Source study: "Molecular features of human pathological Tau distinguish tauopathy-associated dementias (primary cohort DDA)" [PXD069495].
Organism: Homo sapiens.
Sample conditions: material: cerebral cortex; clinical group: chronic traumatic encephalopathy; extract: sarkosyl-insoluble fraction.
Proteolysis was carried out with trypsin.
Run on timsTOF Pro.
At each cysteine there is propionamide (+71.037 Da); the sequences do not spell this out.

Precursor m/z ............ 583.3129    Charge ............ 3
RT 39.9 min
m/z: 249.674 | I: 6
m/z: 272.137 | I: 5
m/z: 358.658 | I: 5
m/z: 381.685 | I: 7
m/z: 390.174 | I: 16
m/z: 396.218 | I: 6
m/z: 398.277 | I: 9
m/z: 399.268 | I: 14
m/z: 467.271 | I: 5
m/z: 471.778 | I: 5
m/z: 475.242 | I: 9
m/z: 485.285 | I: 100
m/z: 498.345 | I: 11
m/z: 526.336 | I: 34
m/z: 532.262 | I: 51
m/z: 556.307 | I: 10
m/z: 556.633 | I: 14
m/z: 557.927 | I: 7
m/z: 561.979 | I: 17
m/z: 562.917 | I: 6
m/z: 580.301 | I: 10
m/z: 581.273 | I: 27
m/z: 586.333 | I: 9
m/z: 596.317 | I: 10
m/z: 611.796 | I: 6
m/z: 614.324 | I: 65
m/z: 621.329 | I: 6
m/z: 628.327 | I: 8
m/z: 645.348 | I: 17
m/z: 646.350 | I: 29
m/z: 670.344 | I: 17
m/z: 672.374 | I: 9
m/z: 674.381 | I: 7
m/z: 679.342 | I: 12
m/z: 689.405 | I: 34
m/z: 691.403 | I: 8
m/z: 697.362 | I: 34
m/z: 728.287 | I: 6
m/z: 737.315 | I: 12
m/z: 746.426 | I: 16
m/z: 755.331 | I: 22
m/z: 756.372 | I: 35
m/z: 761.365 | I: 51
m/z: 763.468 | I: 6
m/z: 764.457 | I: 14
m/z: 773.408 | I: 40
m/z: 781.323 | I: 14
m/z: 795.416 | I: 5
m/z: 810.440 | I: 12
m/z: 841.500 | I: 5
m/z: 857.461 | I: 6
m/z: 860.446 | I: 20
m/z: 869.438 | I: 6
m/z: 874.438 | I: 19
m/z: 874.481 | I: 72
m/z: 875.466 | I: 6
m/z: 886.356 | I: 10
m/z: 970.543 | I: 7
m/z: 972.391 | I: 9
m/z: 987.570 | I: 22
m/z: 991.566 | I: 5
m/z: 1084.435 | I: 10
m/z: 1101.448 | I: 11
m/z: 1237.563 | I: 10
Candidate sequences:
#1 KGQLVYGQLM(+15.99)EPVNR (0.99)
Calculated monoisotopic mass: 1746.9087 Da | Mass error: +4.7 ppm | Protein match: Protein FAM171B (FAM171B, Q6P995) | Residues: 565-579 | Precursor neutral mass: 1746.917 Da | Order not fixed by the main ion series: K1-V5, P12-R15
Labelled peaks:
m/z 272.137: y2-NH3
m/z 467.271: y4-H2O
m/z 485.285: y4
m/z 498.345: a5
m/z 526.336: b5
m/z 561.979: p-CH4SO+++
m/z 596.317: y5-H2O
m/z 611.796: y10++
m/z 614.324: y5
m/z 672.374: b6-NH3
m/z 689.405: b6
m/z 697.362: y6-CH4SO
m/z 746.426: b7
m/z 761.365: y6
m/z 857.461: b8-NH3
m/z 874.438: y7
m/z 874.481: b8
m/z 970.543: b9-NH3
m/z 987.570: b9
Likely co-fragmented peptide: NIHESCMSQIGWNR, charge 3, m/z 582.60; its peaks: y3 475.242, y4 532.262, b5 581.273, y5 645.348, y6 773.408, y7 860.446, b7 886.356, b9 1101.448